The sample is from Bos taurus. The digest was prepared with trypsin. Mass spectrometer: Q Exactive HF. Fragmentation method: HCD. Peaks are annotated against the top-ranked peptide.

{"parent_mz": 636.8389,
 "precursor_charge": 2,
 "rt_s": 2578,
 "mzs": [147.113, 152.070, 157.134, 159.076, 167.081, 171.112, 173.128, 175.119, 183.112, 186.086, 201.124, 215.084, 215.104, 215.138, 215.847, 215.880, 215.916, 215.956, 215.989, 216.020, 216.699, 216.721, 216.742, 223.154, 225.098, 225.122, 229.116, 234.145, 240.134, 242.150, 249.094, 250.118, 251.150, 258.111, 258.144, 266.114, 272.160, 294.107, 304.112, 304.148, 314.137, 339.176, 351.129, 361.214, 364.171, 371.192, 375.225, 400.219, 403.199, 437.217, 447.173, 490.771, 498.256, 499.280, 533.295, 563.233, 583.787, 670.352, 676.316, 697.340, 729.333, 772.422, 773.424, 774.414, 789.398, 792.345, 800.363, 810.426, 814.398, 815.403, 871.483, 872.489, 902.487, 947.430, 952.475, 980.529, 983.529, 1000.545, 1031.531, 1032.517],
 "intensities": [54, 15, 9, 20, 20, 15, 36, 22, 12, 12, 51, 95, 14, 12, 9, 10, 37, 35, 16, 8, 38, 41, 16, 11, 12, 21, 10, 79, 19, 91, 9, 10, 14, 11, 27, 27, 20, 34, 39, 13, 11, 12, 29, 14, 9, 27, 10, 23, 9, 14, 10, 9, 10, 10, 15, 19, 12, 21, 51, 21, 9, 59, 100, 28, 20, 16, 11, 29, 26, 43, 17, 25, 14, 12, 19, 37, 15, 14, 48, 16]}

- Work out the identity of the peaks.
  y1 175.119; y3 403.199; y4 563.233; y5 676.316; y6 789.398; y7 902.487; y8 1031.531; b2 242.150; b3 371.192; b2-NH3 225.122

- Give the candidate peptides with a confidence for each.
  LQELILC[+57.0215]NNR
How sure: 99%

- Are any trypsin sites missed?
  There are none.

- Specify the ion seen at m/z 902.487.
  m/z 902.487 is due to y7, that is, the last 7 residues (LILCNNR), charge 1+.